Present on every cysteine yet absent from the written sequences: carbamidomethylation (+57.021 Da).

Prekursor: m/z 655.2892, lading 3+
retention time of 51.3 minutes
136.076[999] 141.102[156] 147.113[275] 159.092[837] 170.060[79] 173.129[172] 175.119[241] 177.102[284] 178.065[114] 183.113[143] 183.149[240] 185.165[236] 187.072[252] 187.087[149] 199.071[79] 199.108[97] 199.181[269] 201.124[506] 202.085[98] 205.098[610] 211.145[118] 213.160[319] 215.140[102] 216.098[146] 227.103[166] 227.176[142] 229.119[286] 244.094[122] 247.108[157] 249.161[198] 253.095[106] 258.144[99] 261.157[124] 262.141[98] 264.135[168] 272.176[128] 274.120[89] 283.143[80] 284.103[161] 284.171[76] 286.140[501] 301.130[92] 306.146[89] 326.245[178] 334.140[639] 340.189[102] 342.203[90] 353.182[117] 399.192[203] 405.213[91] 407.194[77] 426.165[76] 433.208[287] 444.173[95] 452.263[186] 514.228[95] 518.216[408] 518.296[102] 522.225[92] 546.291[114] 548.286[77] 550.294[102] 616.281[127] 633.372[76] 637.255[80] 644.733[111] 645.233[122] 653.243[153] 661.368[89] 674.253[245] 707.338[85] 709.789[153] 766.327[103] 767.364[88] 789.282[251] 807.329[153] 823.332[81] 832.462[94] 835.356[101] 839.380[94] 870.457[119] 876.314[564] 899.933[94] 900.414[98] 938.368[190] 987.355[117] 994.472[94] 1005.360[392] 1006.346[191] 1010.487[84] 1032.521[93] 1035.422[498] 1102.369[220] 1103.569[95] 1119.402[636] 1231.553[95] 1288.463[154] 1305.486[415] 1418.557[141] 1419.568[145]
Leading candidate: FGEVILWNESDCDHDK - 0.99
Modifications: only the fixed ones; Formula: C85H122N22O30S; Calculated monoisotopic mass: 1962.8418 Da; Error: +2.0 ppm; Matched intensity: 45%; Bonds covered: 14 of 15; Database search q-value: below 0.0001; Neutral mass: 1962.846 Da
Peak identities: 159.09: W immonium; 334.14: b3; 1119.40: y9; 205.10: b2; 876.31: y7; 286.14: int(GEV); 1305.49: y10; 1005.36: y8; 433.21: b4; 177.10: a2; 147.11: y1; 789.28: y6; 674.25: y5; 1102.37: y9-17; 399.19: y3; 326.25: int(VIL); 1288.46: y10-17; 653.24: y10(2+); 709.79: y11(2+); 187.09: b2-18; 1419.57: y11+i; 1418.56: y11; 645.23: y10-17(2+)+i; 987.36: y8-18; 546.29: b5; 644.73: y10-17(2+); 766.33: y12(2+); 518.30: a5; 262.14: y2; 514.23: y4; 405.21: a4; 342.20: int(EVI); 306.15: a3
Probably co-isolated: YPIEHGIITNWDDMEK, charge 3, m/z 654.31; its peaks: 407.19: y3; 522.23: y4; 637.26: y5; 823.33: y6

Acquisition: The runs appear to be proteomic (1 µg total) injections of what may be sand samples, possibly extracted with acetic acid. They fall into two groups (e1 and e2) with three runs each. Proteins were digested with trypsin. Acquired with HCD fragmentation.